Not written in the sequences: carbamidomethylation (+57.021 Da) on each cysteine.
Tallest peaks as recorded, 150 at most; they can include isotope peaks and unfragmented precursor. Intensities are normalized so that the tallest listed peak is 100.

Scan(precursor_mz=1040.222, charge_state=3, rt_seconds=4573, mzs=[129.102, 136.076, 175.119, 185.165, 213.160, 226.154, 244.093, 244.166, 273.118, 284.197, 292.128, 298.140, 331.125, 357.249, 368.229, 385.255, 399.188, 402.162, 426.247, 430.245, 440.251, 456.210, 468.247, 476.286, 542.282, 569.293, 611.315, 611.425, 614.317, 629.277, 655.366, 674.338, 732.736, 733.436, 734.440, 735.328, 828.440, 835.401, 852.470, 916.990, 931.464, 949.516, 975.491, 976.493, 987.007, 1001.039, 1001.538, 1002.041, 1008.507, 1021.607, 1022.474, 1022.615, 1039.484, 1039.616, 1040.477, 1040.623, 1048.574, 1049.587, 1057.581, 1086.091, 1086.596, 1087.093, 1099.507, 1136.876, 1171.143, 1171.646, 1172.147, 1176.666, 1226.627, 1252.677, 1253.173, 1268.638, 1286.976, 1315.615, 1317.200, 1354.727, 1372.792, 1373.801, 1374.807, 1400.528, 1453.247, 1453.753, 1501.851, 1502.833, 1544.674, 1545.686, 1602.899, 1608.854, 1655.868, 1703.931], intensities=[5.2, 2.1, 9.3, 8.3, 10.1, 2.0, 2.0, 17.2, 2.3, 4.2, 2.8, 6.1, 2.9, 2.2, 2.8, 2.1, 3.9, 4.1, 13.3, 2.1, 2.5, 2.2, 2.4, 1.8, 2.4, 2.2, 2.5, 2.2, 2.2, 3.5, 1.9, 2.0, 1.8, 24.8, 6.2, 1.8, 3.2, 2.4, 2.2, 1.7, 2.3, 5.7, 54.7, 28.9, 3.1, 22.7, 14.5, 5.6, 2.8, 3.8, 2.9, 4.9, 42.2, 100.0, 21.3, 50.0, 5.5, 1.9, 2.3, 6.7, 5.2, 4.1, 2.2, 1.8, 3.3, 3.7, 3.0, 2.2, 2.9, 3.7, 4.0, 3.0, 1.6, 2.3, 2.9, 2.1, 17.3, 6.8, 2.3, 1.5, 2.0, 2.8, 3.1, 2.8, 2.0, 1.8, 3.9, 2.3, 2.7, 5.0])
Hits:
#1 VLASNEYGIGLPAETTEPVKVSEPPLPPGR isolated at M+1, fairly confident
Calculated mass: 3116.6394 Da; Taxon: Homo sapiens; Order taken from the database: V1-L2, S4-N5, G8-I9, P12-A13, P18-V19, S22-E23, P24-L26, P27-G29
Ions assigned: 136.076 = imm(Y), 175.119 = y1, 185.165 = a2, 213.160 = b2, 244.093 = int NE, 273.118 = int ASN, 284.197 = b3, 298.140 = int PAE, 331.125 = int SNE, 399.188 = int PAET, 402.162 = int ASNE, 426.247 = y4, 468.247 = b5-NH3, 614.317 = b6, 629.277 = int PAETTE, 733.436 = y7, 734.440 = y7+i, 852.470 = y16^2, 916.990 = y17^2, 949.516 = y9, 1001.039 = y19^2, 1001.538 = y19^2+i, 1002.041 = y19^2+2i, 1048.574 = y10, 1049.587 = y10+i, 1057.581 = y20^2, 1086.091 = y21^2, 1086.596 = y21^2+i, 1087.093 = y21^2+2i, 1171.143 = y23^2, 1171.646 = y23^2+i, 1172.147 = y23^2+2i, 1176.666 = y11, 1252.677 = y24^2, 1253.173 = y24^2+i, 1268.638 = b13-NH3, 1317.200 = y25^2, 1372.792 = y13, 1373.801 = y13+i, 1374.807 = y13+2i, 1453.247 = y28^2, 1453.753 = y28^2+i, 1501.851 = y14, 1602.899 = y15, 1703.931 = y16

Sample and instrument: The specimen is from Homo sapiens. Conditions of this sample: clinical group: histologically normal; time: fetal; material: heart; extract: basic reversed-phase peptide fractionation; method: basic reversed-phase fractionation, LTQ Orbitrap Elite; fraction: 11. Digestion: trypsin. The peptide ions were fragmented by HCD.